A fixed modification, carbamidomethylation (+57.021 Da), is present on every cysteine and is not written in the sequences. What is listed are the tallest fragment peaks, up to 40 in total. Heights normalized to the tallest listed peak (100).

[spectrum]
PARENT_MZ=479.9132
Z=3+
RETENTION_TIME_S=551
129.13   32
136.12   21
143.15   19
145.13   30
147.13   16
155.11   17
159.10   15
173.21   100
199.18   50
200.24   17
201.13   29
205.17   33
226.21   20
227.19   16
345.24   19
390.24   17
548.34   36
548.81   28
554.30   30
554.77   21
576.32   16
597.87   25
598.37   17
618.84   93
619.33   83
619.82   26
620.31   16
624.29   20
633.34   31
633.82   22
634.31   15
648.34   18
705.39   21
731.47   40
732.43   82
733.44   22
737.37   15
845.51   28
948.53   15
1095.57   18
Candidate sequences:
1) ATAVFDKESVGGEK	0.99
Mods: none
Molecular formula: C62H100N16O23
Precursor error: +2.1 ppm
Cleavages seen: 8 of 13
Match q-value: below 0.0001
From protein: 3-hydroxy-3-methylglutaryl coenzyme A reductase (Nmar_1560, A9A5X8)
Protein positions: 223-236
Residues the ladder does not order: A1-T2, D6-K7, S9-V10, G11-E13
Assigned peaks: y1 +K 147.13; y4 +GGE 390.24; y6 +SV 576.32; y7 +E 705.39; y9 +DK 948.53; y10 +F 1095.57; y10^2 548.34; y11^2 +V 597.87; y12^2 +A 633.34; b2 +AT 173.21; y1-H2O 129.13; b2-H2O 155.11; b3-H2O 226.21; a2 145.13

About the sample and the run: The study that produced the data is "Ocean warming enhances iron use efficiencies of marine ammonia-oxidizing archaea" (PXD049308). organism=Nitrosopumilus maritimus SCM1. Conditions of this sample: strain: SCM1; material: whole cells; medium: trace metal clean medium with 1 mM ammonia. The peptides result from digestion with trypsin. Data acquired on Orbitrap Fusion. Expect fragment mass errors of up to 0.5 m/z.